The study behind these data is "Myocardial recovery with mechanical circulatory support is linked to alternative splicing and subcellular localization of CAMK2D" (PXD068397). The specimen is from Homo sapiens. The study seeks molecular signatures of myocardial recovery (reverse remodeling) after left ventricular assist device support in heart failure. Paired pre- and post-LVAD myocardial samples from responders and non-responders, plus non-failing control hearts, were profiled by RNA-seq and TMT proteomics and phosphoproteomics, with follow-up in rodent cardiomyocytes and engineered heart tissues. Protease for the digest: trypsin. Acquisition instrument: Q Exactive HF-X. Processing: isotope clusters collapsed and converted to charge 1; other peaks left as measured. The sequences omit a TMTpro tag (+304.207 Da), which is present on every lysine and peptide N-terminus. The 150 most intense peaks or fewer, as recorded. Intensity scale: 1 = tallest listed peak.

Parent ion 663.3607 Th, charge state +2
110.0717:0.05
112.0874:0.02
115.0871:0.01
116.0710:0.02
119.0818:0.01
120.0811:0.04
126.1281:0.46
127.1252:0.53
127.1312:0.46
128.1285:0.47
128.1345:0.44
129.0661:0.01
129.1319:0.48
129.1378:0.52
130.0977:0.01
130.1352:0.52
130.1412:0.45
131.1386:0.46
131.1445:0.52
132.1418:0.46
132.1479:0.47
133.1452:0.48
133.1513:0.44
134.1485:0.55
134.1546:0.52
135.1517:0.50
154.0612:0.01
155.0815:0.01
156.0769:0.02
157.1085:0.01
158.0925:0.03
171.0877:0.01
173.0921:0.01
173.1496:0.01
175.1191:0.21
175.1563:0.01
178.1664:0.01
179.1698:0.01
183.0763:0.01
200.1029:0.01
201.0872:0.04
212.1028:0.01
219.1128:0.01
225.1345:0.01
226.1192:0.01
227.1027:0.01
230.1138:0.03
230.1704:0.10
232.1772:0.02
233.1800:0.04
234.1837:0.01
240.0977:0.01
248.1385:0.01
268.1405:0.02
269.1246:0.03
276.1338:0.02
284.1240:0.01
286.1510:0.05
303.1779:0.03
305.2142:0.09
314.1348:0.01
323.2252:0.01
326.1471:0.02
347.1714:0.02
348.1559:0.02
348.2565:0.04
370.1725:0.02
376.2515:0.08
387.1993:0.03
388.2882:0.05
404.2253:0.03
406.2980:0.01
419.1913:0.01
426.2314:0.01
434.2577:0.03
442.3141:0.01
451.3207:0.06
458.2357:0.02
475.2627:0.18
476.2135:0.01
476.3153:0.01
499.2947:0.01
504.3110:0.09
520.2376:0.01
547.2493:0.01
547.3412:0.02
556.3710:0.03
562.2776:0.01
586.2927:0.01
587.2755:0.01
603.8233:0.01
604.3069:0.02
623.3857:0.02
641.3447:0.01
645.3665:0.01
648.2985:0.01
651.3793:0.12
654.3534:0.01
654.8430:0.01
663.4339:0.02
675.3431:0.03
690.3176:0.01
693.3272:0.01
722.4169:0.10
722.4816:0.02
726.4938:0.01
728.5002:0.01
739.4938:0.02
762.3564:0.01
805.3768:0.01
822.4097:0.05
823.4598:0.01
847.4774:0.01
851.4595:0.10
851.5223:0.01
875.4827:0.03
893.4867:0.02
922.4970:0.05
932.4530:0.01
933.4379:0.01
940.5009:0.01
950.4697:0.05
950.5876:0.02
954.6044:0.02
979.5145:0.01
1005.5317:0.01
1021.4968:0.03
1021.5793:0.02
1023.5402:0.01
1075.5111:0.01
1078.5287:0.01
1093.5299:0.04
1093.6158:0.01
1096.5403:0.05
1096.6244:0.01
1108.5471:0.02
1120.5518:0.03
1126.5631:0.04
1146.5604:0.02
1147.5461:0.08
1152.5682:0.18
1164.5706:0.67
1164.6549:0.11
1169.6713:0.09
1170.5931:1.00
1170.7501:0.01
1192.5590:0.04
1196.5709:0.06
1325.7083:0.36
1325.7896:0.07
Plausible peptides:
#1 AQFAEATQR (0.99)
PTMs: only the fixed ones
Precursor mass error: +0.6 ppm
Backbone bonds with an ion: 8 of 8
Protein: E3 UFM1-protein ligase 1 (UFL1, O94874)
Protein positions: 18-26
Order not fixed by the main ion series: none
Peak annotations: imm R-NH3 = 112.0874, imm F = 120.0811, reporter = 126.1281, reporter = 127.1252, reporter = 127.1312, reporter = 128.1285, reporter = 128.1345, reporter = 129.1319, reporter = 129.1378, reporter = 130.1352, reporter = 130.1412, reporter = 131.1386, reporter = 131.1445, reporter = 132.1418, reporter = 132.1479, reporter = 133.1452, reporter = 133.1513, reporter = 134.1485, reporter = 134.1546, reporter = 135.1517, y1-H2O = 157.1085, y1-NH3 = 158.0925, y1 = 175.1191, y2-NH3 = 286.1510, y2 = 303.1779, tag ion = 305.2142, int QFA = 347.1714, int FAE = 348.1559, a1 = 348.2565, b1 = 376.2515, y3-NH3 = 387.1993, y3 = 404.2253, int FAEA = 419.1913, y4-NH3 = 458.2357, y4 = 475.2627, int QFAE = 476.2135, a2 = 476.3153, b2 = 504.3110, y5-H2O = 586.2927, y5-NH3 = 587.2755, y5 = 604.3069, a3 = 623.3857, b3 = 651.3793, precursor-H2O++ = 654.3534, precursor-NH3++ = 654.8430, y6 = 675.3431, b4 = 722.4169, y7 = 822.4097, a5 = 823.4598, b5 = 851.4595, b6 = 922.4970, y8-H2O = 932.4530, y8-NH3 = 933.4379, y8 = 950.4697, b7-H2O = 1005.5317, b7 = 1023.5402, precursor = 1325.7083